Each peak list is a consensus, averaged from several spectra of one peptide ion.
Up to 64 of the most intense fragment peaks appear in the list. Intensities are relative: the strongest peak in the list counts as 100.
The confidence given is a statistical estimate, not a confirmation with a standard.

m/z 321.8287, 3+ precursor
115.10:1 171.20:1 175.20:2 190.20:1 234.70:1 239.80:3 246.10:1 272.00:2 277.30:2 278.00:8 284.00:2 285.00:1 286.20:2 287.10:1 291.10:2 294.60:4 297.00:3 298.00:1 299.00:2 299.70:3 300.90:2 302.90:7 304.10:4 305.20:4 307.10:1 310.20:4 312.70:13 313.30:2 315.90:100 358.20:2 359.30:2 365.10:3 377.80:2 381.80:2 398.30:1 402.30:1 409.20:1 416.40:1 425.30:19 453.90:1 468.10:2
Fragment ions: 239.80 y4 2+, 381.80 y6 2+ +M[Oxidation]H, 425.30 y7 2+ +S, 278.00 y7-H2O 3+, 315.90 parent-H2O 3+
Match: GGSM[Oxidation]HIFAK [95%]
Mods: oxidation on M4
Calculated mass: 962.4644 Da
From protein: Pyruvate dehydrogenase E1 component subunit alpha, mitochondrial (pda1, Q10489)
Position in protein: 167-175
Organism: Schizosaccharomyces pombe

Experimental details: Sample organism: Schizosaccharomyces pombe. Peptide fragmentation: CID. Fragment masses are of low resolution, good to about 0.5 m/z.